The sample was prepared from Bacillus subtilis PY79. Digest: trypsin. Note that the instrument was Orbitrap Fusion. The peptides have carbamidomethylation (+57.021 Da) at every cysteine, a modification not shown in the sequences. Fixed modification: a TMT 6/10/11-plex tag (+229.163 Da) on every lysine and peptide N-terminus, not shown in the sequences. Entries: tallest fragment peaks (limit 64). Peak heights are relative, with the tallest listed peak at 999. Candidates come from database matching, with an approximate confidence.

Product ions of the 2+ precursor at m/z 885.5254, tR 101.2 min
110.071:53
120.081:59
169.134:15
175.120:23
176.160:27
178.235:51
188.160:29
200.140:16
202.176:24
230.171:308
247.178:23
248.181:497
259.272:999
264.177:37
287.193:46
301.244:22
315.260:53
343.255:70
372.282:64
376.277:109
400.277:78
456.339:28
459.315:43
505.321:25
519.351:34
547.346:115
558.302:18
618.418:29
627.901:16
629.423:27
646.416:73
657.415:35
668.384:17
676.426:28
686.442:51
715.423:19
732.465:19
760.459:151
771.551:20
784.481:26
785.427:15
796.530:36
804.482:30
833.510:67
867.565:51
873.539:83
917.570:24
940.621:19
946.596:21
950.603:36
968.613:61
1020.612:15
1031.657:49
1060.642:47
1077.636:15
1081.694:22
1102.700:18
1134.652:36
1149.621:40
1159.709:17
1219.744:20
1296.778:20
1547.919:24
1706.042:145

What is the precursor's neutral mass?
Result 1769.036 Da; calc: (m/z − 1.00728) × 2.

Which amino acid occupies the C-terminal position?
Lysine, K.

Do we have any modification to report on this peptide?
The answer is yes: oxidation on M11.

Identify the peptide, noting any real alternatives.
1) GIFVNIFGGIM[Oxidation]K: confident, 99%

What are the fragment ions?
y1: 376.277
b1: 287.193
b2: 400.277
b3: 547.346
b4: 646.416
b5: 760.459
b6: 873.539
b7: 1020.612
b8: 1077.636
b9: 1134.652
y2-CH4SO: 459.315
y4-CH4SO: 629.423
y5-CH4SO: 686.442
y6-CH4SO: 833.510
y7-CH4SO: 946.596
y8-CH4SO: 1060.642
y9-CH4SO: 1159.709
a2: 372.282
a3: 519.351
a4: 618.418
a5: 732.465
Imm-F: 120.081
cleaved tag: 230.171

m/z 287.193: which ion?
The signal at m/z 287.193 corresponds to b1, namely the first residue (G), charge 1+.